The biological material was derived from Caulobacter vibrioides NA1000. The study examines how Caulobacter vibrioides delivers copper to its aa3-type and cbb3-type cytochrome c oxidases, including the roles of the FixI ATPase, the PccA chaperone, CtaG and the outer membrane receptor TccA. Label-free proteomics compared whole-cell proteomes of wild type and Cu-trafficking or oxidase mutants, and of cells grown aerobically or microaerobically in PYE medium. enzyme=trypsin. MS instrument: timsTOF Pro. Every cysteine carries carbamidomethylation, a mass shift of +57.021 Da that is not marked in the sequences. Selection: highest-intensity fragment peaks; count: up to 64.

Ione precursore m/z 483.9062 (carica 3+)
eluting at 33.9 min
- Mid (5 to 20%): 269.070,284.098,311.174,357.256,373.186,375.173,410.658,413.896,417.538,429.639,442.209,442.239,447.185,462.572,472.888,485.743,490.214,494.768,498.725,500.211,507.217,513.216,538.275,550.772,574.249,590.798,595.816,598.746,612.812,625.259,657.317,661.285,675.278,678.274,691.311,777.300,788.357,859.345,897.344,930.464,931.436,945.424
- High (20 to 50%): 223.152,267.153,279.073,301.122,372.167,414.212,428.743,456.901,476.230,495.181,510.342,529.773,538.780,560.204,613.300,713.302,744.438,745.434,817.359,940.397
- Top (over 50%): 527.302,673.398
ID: M[Oxidation]NLSDEAYHLIK (90%)
Modified residues: oxidation on M1 | Elemental formula: C63H100N16O21S | Monoisotopic mass: 1448.6970 Da | Precursor mass error: -0.1 ppm | Matched intensity: 21% | Backbone bonds with an ion: 5 of 11 | Protein's organism: Caulobacter vibrioides | Neutral mass: 1448.697 Da
Assignments: {"311.174": "b3-CH4SO", "375.173": "b3", "462.572": "precursor-CH4SO³⁺", "494.768": "y8²⁺", "510.342": "y4", "538.275": "y9²⁺", "560.204": "b5-NH3", "673.398": "y5", "744.438": "y6", "777.300": "b7"}